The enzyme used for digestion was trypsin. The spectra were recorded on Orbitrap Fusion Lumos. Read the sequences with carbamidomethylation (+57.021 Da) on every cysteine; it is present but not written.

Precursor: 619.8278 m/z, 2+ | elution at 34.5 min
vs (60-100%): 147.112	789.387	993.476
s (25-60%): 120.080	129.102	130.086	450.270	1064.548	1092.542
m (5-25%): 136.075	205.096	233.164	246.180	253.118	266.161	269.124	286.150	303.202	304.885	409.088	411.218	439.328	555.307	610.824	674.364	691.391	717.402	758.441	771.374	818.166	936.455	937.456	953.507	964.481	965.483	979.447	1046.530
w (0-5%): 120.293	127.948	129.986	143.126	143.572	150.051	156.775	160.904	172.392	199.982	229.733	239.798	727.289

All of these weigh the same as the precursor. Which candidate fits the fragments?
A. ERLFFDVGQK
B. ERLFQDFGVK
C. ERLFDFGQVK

Pick B, ERLFQDFGVK. Count of matched b and y ions: 6 for A, 12 for B and 7 for C.

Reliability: very high
Assignments:
ion	m/z
imm. F	120.080
y1-H2O	129.102
y1-NH3	130.086
y1	147.112
int(FG)	205.096
y2	246.180
b2-NH3	269.124
b2	286.150
y3	303.202
y4	450.270
y9++	555.307
parent-H2O++	610.824
b5	674.364
b6-H2O	771.374
b6	789.387
b7	936.455
b7 isotope	937.456
y8	953.507
a8	965.483
b8	993.476
a9	1064.548
b9	1092.542